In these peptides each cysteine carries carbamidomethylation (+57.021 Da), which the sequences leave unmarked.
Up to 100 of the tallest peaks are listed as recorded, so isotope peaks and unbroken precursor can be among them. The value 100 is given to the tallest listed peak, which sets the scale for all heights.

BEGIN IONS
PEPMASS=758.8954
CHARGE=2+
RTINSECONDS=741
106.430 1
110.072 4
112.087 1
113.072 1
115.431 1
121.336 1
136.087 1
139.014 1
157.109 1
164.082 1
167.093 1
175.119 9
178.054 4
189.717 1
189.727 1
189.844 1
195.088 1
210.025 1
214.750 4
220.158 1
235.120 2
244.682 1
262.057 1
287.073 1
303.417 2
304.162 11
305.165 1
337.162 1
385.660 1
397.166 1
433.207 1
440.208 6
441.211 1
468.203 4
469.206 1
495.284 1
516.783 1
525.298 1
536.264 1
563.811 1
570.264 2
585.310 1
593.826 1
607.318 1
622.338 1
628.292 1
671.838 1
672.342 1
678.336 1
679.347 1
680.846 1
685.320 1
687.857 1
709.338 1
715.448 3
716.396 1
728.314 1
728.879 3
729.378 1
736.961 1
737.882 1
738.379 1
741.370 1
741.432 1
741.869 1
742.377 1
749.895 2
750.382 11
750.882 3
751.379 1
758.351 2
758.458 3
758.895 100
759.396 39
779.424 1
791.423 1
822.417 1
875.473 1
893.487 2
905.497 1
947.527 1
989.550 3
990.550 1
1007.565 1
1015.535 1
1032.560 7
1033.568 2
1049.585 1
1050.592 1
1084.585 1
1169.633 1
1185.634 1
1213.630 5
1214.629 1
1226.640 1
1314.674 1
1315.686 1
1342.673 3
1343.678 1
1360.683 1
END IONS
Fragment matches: y(1) +R at 175.119 | y(2) +E at 304.162 | y(3) +E at 433.207 | y(4) +H at 570.264 | y(8) at 1049.585 | y(8) 2+ at 525.298 | y(9) 2+ +H at 593.826 | y(10) 2+ +G at 622.338 | y(11) 2+ +M at 687.857 | b(5) at 468.203 | b(7) +PL at 678.336 | b(8) +L at 791.423 | b(9) +R at 947.527 | b(10) +H at 1084.585 | b(11) +E at 1213.630 | b(11) 2+ at 607.318 | b(12) +E at 1342.673 | b(12) 2+ at 671.838 | y(1)-H2O at 157.109 | y(5)-NH3 at 709.338 | y(6)-NH3 at 822.417 | y(8)-NH3 at 1032.560 | y(8)-NH3 2+ at 516.783 | y(9)-NH3 2+ at 585.310 | y(10)-NH3 at 1226.640 | y(11)-NH3 2+ at 679.347 | a(5) at 440.208 | a(11) at 1185.634 | a(12) at 1314.674 | parent-H2O 2+ at 749.895 | parent-NH3 2+ at 750.382 | parent 2+ at 758.895 | internal-GH-CO at 167.093 | internal-GH at 195.088 | internal-HP at 235.120 | internal-AMGH at 397.166 | imm H at 110.072 | imm R-NH3 at 112.087 | y(2) 13C at 305.165 | a(5) 13C at 441.211 | b(5) 13C at 469.206 | b(12) 2+ 13C at 672.342 | parent-NH3 2+ 13C at 750.882 | parent-NH3 2+ 13C2 at 751.379 | parent 2+ 13C at 759.396 | y(8)-NH3 13C at 1033.568 | y(8) 13C at 1050.592 | b(11) 13C at 1214.629 | a(12) 13C at 1315.686 | b(12) 13C at 1343.678
Candidate sequences:
* AAMGHPLLRHEER, probability 99%
Cleavages seen: 10 of 12
Protein's organism: Candidatus Nitrospira
Precursor neutral mass: 1515.776 Da
Order not fixed by the main ion series: P6-L7

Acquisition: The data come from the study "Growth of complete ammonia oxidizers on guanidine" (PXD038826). The sample analysed here came from Candidatus Nitrospira inopinata. Proteins were proteolysed with trypsin. Tandem mass spectra were obtained on Q Exactive HF by means of HCD fragmentation.